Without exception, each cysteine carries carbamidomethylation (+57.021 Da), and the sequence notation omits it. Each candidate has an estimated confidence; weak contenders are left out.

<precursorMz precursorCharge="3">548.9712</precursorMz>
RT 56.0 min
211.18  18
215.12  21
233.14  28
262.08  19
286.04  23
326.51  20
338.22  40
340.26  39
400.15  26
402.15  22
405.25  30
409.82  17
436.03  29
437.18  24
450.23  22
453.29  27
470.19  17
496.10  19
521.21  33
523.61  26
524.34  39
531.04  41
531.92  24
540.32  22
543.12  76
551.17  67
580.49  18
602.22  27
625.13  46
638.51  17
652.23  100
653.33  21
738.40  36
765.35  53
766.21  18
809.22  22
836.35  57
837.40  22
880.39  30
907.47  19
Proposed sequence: LGDPIELAALTNVYR (0.99)
Mods: none; Elemental formula: C74H121N19O23; Theoretical neutral mass: 1643.8883 Da; Precursor error: +2.1 ppm; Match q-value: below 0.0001; Source protein: Polyketide synthase PksJ (pksJ, P40806); Position in protein: 2074-2088; Taxon: Bacillus subtilis; Measured neutral mass: 1643.892 Da; Order taken from the database: L1-D3, P4-I5, Y14-R15
Annotated peaks: b3 = 286.04 | y2 = 338.22 | b8²⁺ = 405.25 | y7-H2O²⁺ = 409.82 | y3 = 437.18 | b5 = 496.10 | precursor-H2O³⁺ = 543.12 | y4 = 551.17 | b6 = 625.13 | y5 = 652.23 | y5 iso1 = 653.33 | y6 = 765.35 | y6 iso1 = 766.21 | b8 = 809.22 | y7 = 836.35 | y7 iso1 = 837.40 | b9 = 880.39 | y8 = 907.47

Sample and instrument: Derived from Bacillus subtilis subsp. subtilis NCIB 3610 = ATCC 6051 = DSM 10. Sample details: strain: NCIB 3610; material: pellicle biofilm cells; time: 32 h. Digestion of the proteins employed trypsin. Ion dissociation was performed by HCD. Low-resolution MS/MS; allow 0.5 m/z on fragment masses.